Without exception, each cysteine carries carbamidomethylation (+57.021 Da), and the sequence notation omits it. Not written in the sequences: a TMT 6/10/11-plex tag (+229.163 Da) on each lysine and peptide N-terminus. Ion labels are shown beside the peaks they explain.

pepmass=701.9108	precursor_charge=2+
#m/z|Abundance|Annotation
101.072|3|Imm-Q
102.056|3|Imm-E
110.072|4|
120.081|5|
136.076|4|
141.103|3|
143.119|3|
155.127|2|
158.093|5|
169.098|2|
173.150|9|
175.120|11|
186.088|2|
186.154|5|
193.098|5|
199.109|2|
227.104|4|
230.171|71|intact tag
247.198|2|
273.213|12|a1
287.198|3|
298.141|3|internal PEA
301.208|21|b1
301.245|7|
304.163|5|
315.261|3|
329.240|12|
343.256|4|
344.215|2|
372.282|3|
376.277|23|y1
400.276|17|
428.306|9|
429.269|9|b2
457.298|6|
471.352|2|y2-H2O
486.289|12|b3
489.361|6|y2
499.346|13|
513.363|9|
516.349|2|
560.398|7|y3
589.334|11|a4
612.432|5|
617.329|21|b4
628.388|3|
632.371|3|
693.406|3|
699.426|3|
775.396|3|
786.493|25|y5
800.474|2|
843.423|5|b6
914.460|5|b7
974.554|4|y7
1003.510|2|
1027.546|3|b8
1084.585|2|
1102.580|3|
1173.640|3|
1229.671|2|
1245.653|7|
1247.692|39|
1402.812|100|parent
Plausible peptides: {"AQGMPEALK": 0.99}
Modified residues: only the fixed ones
Formula: C56[13C]8H109N13[15N]2O17S
Theoretical neutral mass: 1401.8056 Da
Precursor error: +1.1 ppm
Matched intensity: 58%
Cleavages seen: 7 of 8
From protein: Transcriptional regulator MraZ (mraZ, A0AAE6DH78)
Organism: Cupriavidus necator
Observed mass: 1401.807 Da

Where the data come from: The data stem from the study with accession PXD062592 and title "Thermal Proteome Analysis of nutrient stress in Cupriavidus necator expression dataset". Species of origin: Cupriavidus necator H16. Conditions of this sample: strain: H16; material: cells. Proteolytic enzyme: trypsin. Spectra from Q Exactive. Peaks come from MaxQuant's processed lists, in which most multiply charged fragments are given as 1+.